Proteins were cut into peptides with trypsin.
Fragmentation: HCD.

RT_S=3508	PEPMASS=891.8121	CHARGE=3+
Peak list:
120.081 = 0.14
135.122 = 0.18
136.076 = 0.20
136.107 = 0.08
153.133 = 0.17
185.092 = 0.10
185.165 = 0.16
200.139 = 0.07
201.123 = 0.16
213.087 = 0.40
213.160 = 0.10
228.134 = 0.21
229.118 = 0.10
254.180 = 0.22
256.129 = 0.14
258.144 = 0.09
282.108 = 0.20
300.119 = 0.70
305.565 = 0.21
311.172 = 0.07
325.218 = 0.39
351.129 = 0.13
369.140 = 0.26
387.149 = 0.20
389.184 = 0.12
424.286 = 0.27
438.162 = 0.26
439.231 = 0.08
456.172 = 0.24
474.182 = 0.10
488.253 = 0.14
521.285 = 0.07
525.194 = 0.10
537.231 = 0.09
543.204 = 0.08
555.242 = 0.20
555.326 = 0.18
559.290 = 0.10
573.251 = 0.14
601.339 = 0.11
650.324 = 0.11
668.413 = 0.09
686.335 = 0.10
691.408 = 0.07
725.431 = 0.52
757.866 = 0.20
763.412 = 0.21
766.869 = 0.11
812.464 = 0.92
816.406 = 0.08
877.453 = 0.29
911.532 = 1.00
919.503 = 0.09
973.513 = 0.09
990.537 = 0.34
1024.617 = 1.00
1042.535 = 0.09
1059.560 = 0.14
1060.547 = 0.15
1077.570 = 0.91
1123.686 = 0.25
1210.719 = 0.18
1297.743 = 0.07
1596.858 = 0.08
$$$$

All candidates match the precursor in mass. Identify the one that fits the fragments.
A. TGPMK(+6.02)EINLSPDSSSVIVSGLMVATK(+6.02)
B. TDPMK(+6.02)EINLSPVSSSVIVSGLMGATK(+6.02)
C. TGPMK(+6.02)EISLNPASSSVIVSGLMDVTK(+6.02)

Which one? A, TGPMK(+6.02)EINLSPDSSSVIVSGLMVATK(+6.02).

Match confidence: high, 99%
Fragment assignments:
135.122,y1-H2O
136.107,y1-NH3
153.133,y1
185.092,internal SP
185.165,internal VI-CO
201.123,internal LS
213.087,internal PD
213.160,internal VI
228.134,a3
254.180,y2
256.129,b3
258.144,internal SGL
282.108,internal SPD-H2O
300.119,internal SPD
325.218,y3
387.149,internal SPDS
389.184,internal SGLM
424.286,y4
439.231,b8++
474.182,internal PDSSS
521.285,b5
555.326,y5
573.251,internal PDSSSV
650.324,b6
668.413,y6
725.431,y7
763.412,b7
766.869,b15-H2O++
812.464,y8
816.406,b16-H2O++
877.453,b8
911.532,y9
973.513,b9-NH3
990.537,b9
1024.617,y10
1059.560,b10-H2O
1060.547,b10-NH3
1077.570,b10
1123.686,y11
1210.719,y12
1297.743,y13
1596.858,y16